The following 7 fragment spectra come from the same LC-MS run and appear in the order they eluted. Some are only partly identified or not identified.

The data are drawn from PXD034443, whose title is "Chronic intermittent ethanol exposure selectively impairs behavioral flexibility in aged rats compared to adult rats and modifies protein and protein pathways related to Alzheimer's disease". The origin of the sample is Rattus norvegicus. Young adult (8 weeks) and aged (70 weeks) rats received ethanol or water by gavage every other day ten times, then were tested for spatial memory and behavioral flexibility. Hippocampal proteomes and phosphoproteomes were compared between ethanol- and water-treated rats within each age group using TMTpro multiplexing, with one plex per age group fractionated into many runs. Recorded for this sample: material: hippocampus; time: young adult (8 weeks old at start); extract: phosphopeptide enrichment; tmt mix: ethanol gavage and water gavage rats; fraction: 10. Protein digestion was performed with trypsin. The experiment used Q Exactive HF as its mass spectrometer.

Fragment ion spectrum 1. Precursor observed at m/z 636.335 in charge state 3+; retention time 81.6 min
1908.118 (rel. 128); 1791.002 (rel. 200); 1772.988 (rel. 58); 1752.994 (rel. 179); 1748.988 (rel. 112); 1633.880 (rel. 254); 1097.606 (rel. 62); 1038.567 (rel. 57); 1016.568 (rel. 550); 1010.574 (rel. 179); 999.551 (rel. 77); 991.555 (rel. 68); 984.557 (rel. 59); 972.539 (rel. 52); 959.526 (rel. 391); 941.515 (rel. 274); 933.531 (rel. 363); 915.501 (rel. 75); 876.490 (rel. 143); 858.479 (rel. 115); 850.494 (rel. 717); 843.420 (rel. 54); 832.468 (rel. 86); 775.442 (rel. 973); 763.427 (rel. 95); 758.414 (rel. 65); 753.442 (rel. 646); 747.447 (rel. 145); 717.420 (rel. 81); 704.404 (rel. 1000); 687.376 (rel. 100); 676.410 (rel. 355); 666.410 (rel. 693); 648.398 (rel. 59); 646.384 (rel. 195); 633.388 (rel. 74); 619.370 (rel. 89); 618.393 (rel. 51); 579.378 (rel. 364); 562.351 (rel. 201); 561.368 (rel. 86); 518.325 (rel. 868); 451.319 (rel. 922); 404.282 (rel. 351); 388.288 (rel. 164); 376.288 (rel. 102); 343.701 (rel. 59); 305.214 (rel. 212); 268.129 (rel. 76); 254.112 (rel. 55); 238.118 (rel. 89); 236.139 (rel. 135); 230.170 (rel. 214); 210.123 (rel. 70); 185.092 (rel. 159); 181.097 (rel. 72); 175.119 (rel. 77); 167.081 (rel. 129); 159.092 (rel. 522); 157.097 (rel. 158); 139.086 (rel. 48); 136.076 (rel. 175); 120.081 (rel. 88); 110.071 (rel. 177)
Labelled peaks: PS-CO internal (157.10), immonium W (159.09), PS-H2O internal (167.08), PS internal (185.09), whole tag (305.21), a1+ (376.29), b1+ (404.28), y1+ (451.32), b2+ (518.33), y2-H2O+ (561.37), y2-NH3+ (562.35), y2+ (579.38), y3-H2O+ (648.40), y3+ (666.41), a3+ (676.41), b3-NH3+ (687.38), b3+ (704.40), a4+ (747.45), y4+ (753.44), b4-NH3+ (758.41), b4+ (775.44), y5+ (850.49), b5-H2O+ (858.48), b5+ (876.49), y6-H3PO4+ (933.53), b6-H3PO4+ (959.53)
Call: (tmtpro)-VNWATT(ph)PSSQK(tmtpro)
Confidence in the match: very strong
Other contenders: -

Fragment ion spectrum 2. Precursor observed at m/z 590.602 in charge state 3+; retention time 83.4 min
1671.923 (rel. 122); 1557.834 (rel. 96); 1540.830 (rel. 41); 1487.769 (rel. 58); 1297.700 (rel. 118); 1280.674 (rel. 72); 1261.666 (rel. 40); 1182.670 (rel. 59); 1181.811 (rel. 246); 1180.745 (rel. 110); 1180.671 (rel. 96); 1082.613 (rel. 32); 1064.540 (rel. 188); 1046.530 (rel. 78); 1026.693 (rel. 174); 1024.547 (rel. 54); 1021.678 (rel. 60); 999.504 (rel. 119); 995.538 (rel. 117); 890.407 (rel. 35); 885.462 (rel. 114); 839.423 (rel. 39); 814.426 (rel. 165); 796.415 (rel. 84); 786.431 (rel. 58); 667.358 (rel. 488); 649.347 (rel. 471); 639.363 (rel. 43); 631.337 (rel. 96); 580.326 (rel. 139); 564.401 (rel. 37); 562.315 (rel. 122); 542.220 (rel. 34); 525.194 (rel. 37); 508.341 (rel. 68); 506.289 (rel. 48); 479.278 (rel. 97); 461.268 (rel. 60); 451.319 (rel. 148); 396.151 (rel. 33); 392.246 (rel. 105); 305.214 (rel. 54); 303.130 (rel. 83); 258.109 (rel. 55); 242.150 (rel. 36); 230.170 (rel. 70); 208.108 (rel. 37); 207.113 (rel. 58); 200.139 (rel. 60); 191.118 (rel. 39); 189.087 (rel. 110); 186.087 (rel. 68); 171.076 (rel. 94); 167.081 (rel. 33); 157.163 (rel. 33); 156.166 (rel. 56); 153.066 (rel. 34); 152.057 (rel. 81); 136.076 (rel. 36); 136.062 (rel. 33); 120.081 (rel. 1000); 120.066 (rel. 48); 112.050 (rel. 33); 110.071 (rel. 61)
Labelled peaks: y1+ (120.07), immonium F (120.08), AN internal (186.09), y2-H3PO4+ (189.09), IQ internal (242.15), QE internal (258.11), y3-H3PO4+ (303.13), whole tag (305.21), b1+ (392.25), b2-H2O+ (461.27), b2+ (479.28), b3-H2O+ (562.32), b3+ (580.33), a4+ (639.36), b4-H2O+ (649.35), b4+ (667.36), a5+ (786.43), b5-H2O+ (796.42), b5+ (814.43), b6+ (885.46), b7+ (999.50)
Call: (tmtpro)-SSTSFANIQENS(ph)T
Confidence in the match: strong
Other contenders: (tmtpro)-SSTSFANIQENST(ph) - very weak
Positional isomers that this scan does not fully resolve.

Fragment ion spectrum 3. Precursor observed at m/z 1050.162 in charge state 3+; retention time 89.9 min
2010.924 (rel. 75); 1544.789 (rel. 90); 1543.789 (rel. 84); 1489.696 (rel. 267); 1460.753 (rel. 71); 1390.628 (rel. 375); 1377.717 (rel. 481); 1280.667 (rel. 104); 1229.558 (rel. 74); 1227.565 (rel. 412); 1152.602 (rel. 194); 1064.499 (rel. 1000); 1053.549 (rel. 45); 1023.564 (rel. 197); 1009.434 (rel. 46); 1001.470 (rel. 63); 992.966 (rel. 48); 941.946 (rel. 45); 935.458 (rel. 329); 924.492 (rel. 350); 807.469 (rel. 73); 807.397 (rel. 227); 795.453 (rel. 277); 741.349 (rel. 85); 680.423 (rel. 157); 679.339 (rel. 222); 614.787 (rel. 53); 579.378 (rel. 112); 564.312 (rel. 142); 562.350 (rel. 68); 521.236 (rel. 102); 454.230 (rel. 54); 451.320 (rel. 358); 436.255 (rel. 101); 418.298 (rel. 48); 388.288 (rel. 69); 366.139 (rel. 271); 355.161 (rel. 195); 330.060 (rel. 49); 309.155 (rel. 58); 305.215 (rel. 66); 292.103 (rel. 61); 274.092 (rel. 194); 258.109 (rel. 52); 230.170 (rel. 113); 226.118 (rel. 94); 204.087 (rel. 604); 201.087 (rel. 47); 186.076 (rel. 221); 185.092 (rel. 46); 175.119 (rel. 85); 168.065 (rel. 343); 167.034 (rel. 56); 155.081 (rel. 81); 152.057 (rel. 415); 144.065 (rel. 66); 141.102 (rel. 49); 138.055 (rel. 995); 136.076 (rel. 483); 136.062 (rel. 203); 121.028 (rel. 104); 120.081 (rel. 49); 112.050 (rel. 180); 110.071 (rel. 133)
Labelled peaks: immonium Y (136.08), PG internal (155.08), AE internal (201.09), PGA internal (226.12), QE internal (258.11), whole tag (305.22), PGAE internal (355.16), b1+ (436.26), y1+ (451.32), PGAEV internal (454.23), y2-NH3+ (562.35), b2+ (564.31), y2+ (579.38), b3+ (679.34), y3+ (680.42), y4+ (795.45), b4+ (807.40), y5+ (924.49), b5+ (935.46), y6+ (1023.56), b6+ (1064.50), y7+ (1152.60), b7+ (1227.57), y9+ (1280.67), y10+ (1377.72), b8+ (1390.63), y11-H3PO4+ (1460.75), b9+ (1489.70)
Call: (tmtpro)-MQDQQEYYVTT(ph)PGAEVEDTQK(tmtpro)
Confidence in the match: strong
Other contenders: -

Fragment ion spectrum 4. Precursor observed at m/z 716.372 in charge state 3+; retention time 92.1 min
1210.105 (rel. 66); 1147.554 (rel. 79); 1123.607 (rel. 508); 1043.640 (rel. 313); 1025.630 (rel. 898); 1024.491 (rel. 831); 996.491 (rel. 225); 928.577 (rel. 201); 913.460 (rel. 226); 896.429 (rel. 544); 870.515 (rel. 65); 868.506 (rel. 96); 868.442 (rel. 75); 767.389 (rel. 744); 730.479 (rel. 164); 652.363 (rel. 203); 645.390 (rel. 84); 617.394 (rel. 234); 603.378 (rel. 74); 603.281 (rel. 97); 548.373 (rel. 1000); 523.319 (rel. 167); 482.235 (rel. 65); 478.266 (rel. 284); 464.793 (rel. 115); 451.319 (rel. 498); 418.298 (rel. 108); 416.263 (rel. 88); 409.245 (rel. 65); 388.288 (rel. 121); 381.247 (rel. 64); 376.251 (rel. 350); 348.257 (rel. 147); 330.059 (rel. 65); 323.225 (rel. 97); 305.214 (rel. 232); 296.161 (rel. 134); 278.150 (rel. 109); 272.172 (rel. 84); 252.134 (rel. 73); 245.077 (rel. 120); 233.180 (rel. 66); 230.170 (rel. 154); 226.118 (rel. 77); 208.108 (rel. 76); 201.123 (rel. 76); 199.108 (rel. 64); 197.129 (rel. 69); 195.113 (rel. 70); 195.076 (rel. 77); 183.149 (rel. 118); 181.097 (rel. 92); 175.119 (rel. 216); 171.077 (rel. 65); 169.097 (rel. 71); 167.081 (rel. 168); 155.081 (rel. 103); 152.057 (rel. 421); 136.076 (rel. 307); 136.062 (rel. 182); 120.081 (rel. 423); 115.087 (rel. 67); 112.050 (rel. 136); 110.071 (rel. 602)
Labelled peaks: immonium F (120.08), PT-H2O internal (181.10), PP internal (195.11), PT internal (199.11), QP internal (226.12), ED internal (245.08), PPT-H2O internal (278.15), PPT internal (296.16), whole tag (305.21), a1+ (348.26), b1+ (376.25), PPTL internal (409.25), y5-H3PO4++ (416.26), y1+ (451.32), y6-H3PO4++ (464.79), b2+ (523.32), y2+ (548.37), y3-H3PO4+ (617.39), b3+ (652.36), y4-H3PO4+ (730.48), b4+ (767.39), a5+ (868.44), b5+ (896.43), y6-H3PO4+ (928.58), a6+ (996.49), b6+ (1024.49), y7-H3PO4+ (1025.63), y7+ (1123.61)
Call: (tmtpro)-AFEDEQPPTLS(ph)PK(tmtpro)
Confidence in the match: very strong
Other contenders: -
Protein: Isoform 4 of Calcium-activated potassium channel subunit alpha-1 (Kcnma1, Q62976-8)

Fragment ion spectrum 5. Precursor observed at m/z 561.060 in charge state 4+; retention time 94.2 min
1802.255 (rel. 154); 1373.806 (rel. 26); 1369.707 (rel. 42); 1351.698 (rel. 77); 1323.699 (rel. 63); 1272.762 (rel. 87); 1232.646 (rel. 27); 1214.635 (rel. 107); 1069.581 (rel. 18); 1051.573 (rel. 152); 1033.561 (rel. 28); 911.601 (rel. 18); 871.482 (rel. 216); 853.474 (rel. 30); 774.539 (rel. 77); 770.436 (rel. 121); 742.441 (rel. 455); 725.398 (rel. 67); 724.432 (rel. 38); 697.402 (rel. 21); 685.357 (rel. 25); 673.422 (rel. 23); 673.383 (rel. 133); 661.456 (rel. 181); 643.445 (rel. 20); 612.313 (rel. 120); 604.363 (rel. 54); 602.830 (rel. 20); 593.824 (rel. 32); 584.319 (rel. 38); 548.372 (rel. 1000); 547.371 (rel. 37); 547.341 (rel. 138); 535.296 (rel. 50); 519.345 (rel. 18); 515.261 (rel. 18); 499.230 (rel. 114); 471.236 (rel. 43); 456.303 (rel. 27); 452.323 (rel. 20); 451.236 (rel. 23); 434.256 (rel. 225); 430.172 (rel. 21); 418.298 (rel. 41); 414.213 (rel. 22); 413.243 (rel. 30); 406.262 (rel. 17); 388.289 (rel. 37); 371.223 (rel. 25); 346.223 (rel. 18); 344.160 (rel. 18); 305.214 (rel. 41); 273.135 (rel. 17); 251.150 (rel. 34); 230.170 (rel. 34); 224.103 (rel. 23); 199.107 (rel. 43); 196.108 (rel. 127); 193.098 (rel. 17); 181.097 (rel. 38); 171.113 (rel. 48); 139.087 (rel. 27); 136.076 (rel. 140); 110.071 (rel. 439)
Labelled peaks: immonium H (110.07), immonium Y (136.08), LG internal (171.11), PT-H2O internal (181.10), PT internal (199.11), HL internal (251.15), whole tag (305.21), a1+ (406.26), YHL internal (414.21), b1+ (434.26), y5++ (456.30), PTYH internal (499.23), TYHL internal (515.26), a2+ (519.35), b2+ (547.34), y2+ (548.37), b3+ (604.36), PTYHL internal (612.31), y3-H2O+ (643.45), y3+ (661.46), b4-H3PO4+ (673.38), b10-H3PO4++ (685.36), PTYHLL internal (725.40), b5-H3PO4+ (770.44), y4+ (774.54), b6-H3PO4+ (871.48), y5+ (911.60), b8-H3PO4+ (1069.58), b9-H3PO4+ (1232.65), y8+ (1272.76), b10-H3PO4+ (1369.71), y9+ (1373.81)
Call: (tmtpro)-ELGS(ph)PTPTYHLLPK(tmtpro)
Confidence in the match: very strong
Other contenders: -
Protein: Y+L amino acid transporter 2 (Slc7a6, D3ZMM8)

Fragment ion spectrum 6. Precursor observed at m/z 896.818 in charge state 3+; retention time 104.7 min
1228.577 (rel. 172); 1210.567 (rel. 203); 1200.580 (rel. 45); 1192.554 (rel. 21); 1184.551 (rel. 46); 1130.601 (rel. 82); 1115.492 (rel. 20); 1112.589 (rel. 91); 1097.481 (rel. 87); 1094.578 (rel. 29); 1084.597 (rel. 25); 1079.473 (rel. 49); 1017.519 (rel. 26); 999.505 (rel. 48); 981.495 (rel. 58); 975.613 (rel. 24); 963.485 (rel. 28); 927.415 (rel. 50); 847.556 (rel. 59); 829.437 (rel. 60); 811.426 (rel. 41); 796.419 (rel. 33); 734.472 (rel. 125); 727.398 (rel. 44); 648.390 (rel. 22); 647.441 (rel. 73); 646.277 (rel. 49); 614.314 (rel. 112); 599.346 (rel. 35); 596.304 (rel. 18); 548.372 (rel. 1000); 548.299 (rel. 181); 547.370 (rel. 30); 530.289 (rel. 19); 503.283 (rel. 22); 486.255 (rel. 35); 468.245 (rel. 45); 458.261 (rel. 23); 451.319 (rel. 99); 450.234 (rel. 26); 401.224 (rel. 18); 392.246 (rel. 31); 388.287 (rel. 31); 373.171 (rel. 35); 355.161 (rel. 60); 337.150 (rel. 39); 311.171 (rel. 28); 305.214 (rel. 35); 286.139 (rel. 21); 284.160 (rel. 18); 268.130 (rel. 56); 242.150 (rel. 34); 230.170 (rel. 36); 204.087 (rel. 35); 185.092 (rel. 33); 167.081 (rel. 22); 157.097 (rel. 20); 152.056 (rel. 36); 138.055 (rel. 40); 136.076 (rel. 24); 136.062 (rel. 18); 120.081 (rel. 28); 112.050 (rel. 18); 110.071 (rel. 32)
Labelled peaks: PS-CO internal (157.10), PS-H2O internal (167.08), PS internal (185.09), LQ internal (242.15), PST-H2O internal (268.13), SVP internal (284.16), PST internal (286.14), whole tag (305.21), PSST internal (373.17), b1+ (392.25), y1+ (451.32), PSSTI internal (486.26), b3-H3PO4+ (548.30), y2+ (548.37), PSTSLQ internal (614.31), b3+ (646.28), y3+ (647.44), y4+ (734.47), b6-H3PO4+ (829.44), y5+ (847.56), b6+ (927.42), y6+ (975.61), b8-H3PO4+ (1017.52), b8-H2O+ (1097.48), b8+ (1115.49), b9-H3PO4+ (1130.60), a9+ (1200.58), b9-H2O+ (1210.57), b9+ (1228.58)
Call: (tmtpro)-SSS(ph)PPSSTIPSTSLQLSVPK(tmtpro)
Confidence in the match: moderate
Other contenders: (tmtpro)-SS(ph)SPPSSTIPSTSLQLSVPK(tmtpro) - very weak
Positional isomers that this scan does not fully resolve.
Protein: Zinc finger protein 280C (Zfp280c, A0A8I6B2J6)

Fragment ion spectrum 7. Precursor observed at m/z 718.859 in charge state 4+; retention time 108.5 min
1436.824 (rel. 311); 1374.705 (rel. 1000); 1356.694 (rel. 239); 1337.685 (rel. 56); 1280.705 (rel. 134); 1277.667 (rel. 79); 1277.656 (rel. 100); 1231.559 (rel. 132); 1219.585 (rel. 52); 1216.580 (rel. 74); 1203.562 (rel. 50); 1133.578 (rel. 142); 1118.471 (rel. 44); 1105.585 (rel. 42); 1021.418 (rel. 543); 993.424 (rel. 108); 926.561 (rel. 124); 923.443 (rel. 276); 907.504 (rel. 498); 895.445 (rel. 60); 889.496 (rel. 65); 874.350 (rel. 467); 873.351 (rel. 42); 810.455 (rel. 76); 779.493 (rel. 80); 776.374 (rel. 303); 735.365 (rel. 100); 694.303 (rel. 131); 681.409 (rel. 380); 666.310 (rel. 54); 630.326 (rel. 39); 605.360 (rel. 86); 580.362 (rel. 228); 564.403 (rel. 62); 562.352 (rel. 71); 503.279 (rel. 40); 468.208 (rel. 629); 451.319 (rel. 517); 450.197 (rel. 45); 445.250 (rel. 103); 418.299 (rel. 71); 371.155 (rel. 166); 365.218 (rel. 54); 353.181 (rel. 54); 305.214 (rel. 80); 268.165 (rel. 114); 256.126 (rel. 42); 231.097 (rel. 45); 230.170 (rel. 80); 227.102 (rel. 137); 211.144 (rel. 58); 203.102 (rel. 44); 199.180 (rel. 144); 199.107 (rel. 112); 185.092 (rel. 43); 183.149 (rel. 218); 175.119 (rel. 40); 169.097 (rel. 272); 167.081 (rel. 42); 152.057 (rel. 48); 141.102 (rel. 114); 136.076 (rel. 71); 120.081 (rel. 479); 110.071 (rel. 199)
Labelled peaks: immonium F (120.08), PA-CO internal (141.10), PA internal (169.10), PI-CO internal (183.15), PE-CO internal (199.11), ET-CO internal (203.10), PI internal (211.14), PE internal (227.10), ET internal (231.10), PAV internal (268.17), whole tag (305.21), PPGT internal (353.18), PAVP internal (365.22), PGTD internal (371.16), y5-H2O++ (445.25), y1+ (451.32), PPGTD internal (468.21), b2-H3PO4+ (503.28), y2-H2O+ (562.35), y2+ (580.36), y9-H2O++ (630.33), y3+ (681.41), b5-H3PO4+ (776.37), y4+ (810.46), b5+ (874.35), y5-H2O+ (889.50), y5+ (907.50), b6-H3PO4+ (923.44), a6+ (993.42), b6+ (1021.42), b7+ (1118.47), b8-H3PO4+ (1133.58), a8+ (1203.56), b8+ (1231.56), y9+ (1277.66), y10-H2O+ (1356.69), y10+ (1374.71)
Call: (tmtpro)-ES(ph)GTDFPIPAVPPGTDPETEK(tmtpro)
Confidence in the match: moderate
Other contenders: (tmtpro)-ESGT(ph)DFPIPAVPPGTDPETEK(tmtpro) - very weak
Positional isomers that this scan does not fully resolve.